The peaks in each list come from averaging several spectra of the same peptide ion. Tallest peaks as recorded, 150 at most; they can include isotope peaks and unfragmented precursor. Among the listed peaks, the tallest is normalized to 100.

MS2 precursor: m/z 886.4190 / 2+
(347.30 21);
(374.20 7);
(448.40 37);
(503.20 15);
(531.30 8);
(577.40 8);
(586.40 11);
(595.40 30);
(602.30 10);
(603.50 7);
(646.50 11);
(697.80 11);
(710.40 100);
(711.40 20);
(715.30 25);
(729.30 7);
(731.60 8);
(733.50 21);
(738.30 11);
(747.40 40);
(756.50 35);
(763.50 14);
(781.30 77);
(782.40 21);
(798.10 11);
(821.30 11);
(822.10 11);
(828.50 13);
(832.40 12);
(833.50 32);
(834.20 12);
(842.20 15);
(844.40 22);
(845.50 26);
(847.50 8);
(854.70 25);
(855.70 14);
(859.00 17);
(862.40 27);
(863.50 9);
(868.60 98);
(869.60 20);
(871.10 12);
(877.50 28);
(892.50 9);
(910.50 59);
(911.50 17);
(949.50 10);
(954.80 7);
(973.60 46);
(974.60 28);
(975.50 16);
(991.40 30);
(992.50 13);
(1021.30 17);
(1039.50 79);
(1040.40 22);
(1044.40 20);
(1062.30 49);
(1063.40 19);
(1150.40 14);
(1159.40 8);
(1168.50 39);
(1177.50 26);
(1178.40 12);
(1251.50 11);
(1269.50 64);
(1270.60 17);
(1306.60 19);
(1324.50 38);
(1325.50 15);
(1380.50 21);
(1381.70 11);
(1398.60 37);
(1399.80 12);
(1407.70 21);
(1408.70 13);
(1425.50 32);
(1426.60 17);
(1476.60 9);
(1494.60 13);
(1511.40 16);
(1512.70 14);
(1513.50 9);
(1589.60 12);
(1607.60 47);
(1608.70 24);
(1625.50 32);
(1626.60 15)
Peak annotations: 347.30 y3 +SIK; 448.40 y4 +T; 595.40 y5 +M[Oxidation]; 710.40 y6 +D; 781.30 y7 +A; 910.50 y8 +E; 1039.50 y9 +E; 1168.50 y10 +E; 1269.50 y11 +T; 1398.60 y12 +E; 756.50 y13++ +I; 374.20 b3 +LFI; 503.20 b4 +E; 733.50 b6 +TE; 862.40 b7 +E; 991.40 b8 +E; 1062.30 b9 +A; 1177.50 b10 +D; 1324.50 b11 +M[Oxidation]; 1425.50 b12 +T; 1512.70 b13 +S; 1625.50 b14 +I; 577.40 y5-H2O; 1251.50 y11-H2O; 586.40 b5-H2O; 715.30 b6-H2O; 844.40 b7-H2O; 1044.40 b9-H2O; 1159.40 b10-H2O; 1306.60 b11-H2O; 1407.70 b12-H2O; 1607.60 b14-H2O; 1494.60 b13-H2O or y13-NH3; 877.50 precursor-H2O++; 711.40 y6 iso1; 782.40 y7 iso1; 863.50 b7 iso1; 911.50 y8 iso1; 992.50 b8 iso1; 1040.40 y9 iso1; 1063.40 b9 iso1; 1178.40 b10 iso1; 1270.60 y11 iso1; 1325.50 b11 iso1; 1408.70 b12-H2O iso1; 1426.60 b12 iso1; 1513.50 b13 iso1; 1608.70 b14-H2O iso1; 1626.60 b14 iso1
ID: LFIETEEEADM[Oxidation]TSIK (confident, 99%)
Monoisotopic mass: 1770.8233 Da
Source protein: Small ribosomal subunit protein mS26 (SPBC19F8.05, O60169)
Organism: Schizosaccharomyces pombe
Stretches of unproven order: L1-F2

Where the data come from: Sample organism: Schizosaccharomyces pombe. Fragmentation was carried out by CID. MS2 resolution: low (0.5 m/z tolerance).